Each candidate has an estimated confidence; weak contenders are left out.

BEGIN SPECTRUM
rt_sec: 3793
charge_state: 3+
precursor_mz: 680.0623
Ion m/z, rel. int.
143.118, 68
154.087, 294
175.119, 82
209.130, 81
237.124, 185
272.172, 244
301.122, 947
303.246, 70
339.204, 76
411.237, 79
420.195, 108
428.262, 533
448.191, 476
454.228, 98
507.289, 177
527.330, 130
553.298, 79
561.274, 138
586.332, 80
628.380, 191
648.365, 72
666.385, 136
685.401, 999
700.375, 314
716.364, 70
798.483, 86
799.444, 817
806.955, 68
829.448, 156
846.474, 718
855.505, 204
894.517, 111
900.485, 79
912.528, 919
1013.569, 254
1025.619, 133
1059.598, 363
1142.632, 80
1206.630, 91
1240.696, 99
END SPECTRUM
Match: LPLQDVYK(prop)IGGIGTVPVGR 90%
Modified residues: propionylation on K8 | Theoretical neutral mass: 2037.1623 Da | Error: +1.4 ppm | Explained intensity: 47% | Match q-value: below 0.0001 | Observed mass: 2037.165 Da
Ion assignments:
mz,ion
175.119,y(1)
339.204,int PLQ
411.237,y(4)-NH3
428.262,y(4)
454.228,int PLQD
507.289,b(8)++
527.330,y(5)
553.298,int PLQDV
628.380,y(6)
666.385,b(6)
685.401,y(7)
716.364,int PLQDVY
798.483,y(8)
829.448,b(7)
855.505,y(9)
894.517,y(10)-H2O
912.528,y(10)
1013.569,b(8)
1025.619,y(11)
1240.696,b(11)

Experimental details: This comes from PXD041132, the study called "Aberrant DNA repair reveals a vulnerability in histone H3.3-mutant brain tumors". The specimen is from Homo sapiens. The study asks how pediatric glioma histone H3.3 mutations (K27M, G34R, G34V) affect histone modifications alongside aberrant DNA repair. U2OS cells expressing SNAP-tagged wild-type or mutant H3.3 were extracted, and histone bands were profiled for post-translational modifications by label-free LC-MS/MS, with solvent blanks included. Sample conditions: strain: U2OS; material: cells (histone gel bands from total extract). Digestion of the proteins employed trypsin. MS/MS on Q Exactive HF, fragmentation by HCD.